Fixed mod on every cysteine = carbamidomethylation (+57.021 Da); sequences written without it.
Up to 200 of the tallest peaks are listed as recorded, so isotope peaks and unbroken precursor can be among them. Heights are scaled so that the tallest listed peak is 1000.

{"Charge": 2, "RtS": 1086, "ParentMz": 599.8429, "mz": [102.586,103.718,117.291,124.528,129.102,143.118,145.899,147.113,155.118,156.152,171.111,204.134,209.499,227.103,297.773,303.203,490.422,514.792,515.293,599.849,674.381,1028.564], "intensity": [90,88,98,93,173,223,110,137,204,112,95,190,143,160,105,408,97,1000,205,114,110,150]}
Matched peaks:
mz,ion
147.113,y1 +K
204.134,y2 +G
303.203,y3 +V
674.381,y6 +KQD
1028.564,y9 +PEK
514.792,y9^2
171.111,b2 +VA
129.102,y1-18
143.118,a2
227.103,internal-PE
515.293,y9^2 M+1
Suggested sequence: VAPEKKQDVGK - 0.99
Modified residues: none
Elemental formula: C52H91N15O17
Theoretical neutral mass: 1197.6717 Da
Precursor error: -0.4 ppm
Intensity explained: 69%
Cleavages seen: 5 of 10
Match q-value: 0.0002
Species: Homo sapiens
Measured neutral mass: 1197.671 Da
Stretches of unproven order: V1-A2, P3-K5, K6-D8

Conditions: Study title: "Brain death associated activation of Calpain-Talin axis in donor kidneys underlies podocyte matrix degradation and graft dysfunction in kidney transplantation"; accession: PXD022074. Origin (species): Homo sapiens. Conditions of this sample: run type: fraction series; material: kidney cortex biopsy, pooled; fraction: gel slice 05. The sample was digested using trypsin. The peptides were measured on Q Exactive HF.